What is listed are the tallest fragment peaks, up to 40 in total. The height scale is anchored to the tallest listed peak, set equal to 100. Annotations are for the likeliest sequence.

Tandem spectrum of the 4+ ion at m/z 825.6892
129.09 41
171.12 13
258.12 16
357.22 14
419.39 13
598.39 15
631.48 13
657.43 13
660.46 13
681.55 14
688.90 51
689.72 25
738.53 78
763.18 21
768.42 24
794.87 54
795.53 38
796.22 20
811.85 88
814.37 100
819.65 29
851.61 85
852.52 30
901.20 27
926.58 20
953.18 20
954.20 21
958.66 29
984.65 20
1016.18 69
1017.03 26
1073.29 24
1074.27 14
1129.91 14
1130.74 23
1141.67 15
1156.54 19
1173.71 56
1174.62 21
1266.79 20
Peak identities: y11^2 at 660.46, y12^2 +G at 688.90, y13^2 +V at 738.53, y14^2 +L at 794.87, y15^2 +I at 851.61, y16^2 +V at 901.20, y17^2 +D at 958.66, y18^2 +D at 1016.18, y20^2 +DI at 1129.91, y21^2 +S at 1173.71, y23^2 +SV at 1266.79, b2 +VA at 171.12, b6 at 598.39, b8 +GL at 768.42, b12 at 1156.54, y1-18 at 129.09, y2-17 at 258.12, a10 at 926.58
Peptide call: VALQDAGLSVSDIDDVILVGGQTRMPM(ox)VQKK
Chance of being right: 0.55
Not ruled out: VALQDAGLSVSDIDDVILVGGQTRM(ox)PMVQKK [0.40]
Neutral mass: 3298.728 Da

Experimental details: The protein sample was treated with trypsin for digestion. Spectra from Orbitrap Fusion, fragmentation method HCD. Fragment m/z values are accurate only to about 0.5.